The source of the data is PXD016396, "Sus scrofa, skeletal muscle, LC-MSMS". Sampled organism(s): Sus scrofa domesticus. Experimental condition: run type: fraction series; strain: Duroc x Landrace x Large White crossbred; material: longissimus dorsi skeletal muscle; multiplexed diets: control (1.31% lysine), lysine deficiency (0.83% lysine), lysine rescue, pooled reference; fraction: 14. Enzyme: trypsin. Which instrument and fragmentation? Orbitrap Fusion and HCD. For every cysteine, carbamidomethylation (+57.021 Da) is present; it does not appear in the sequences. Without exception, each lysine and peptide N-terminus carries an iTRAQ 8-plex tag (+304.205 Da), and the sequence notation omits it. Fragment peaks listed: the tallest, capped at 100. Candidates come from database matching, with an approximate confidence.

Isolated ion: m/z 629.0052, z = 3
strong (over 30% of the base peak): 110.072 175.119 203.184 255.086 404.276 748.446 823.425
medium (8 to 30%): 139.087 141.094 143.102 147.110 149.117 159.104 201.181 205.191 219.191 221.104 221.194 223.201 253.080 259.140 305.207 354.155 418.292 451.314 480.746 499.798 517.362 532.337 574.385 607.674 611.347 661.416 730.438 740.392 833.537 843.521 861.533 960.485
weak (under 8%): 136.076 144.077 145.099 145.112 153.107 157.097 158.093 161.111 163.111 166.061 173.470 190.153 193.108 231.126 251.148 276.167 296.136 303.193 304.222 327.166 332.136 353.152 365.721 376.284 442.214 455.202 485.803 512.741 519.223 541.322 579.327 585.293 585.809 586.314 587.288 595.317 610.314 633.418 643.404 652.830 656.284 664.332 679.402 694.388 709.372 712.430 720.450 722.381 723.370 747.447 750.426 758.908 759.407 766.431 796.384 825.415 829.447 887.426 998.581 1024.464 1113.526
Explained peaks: {"451.314": "y(1)", "611.347": "y(2)", "740.392": "y(3)", "887.426": "y(4)", "1024.464": "y(5)", "512.741": "y(5)^2", "404.276": "b(1)", "517.362": "b(2)", "574.385": "b(3)", "661.416": "b(4)", "748.446": "b(5)", "861.533": "b(6)", "998.581": "b(7)", "499.798": "b(7)^2", "722.381": "y(3)-H2O", "723.370": "y(3)-NH3", "823.425": "y(4)-CH4SO", "960.485": "y(5)-CH4SO", "480.746": "y(5)-CH4SO^2", "643.404": "b(4)-H2O", "730.438": "b(5)-H2O", "843.521": "b(6)-H2O", "376.284": "a(1)", "633.418": "a(4)", "720.450": "a(5)", "833.537": "a(6)", "607.674": "parent-CH4SO^3", "110.072": "imm H"}
First choice: VLGSSIHM[+15.9949]ECK, 99%
Calculated mass: 1884.0059 Da
Share of listed intensity explained: 46%
Bonds covered: 10 of 10
Neutral mass: 1883.994 Da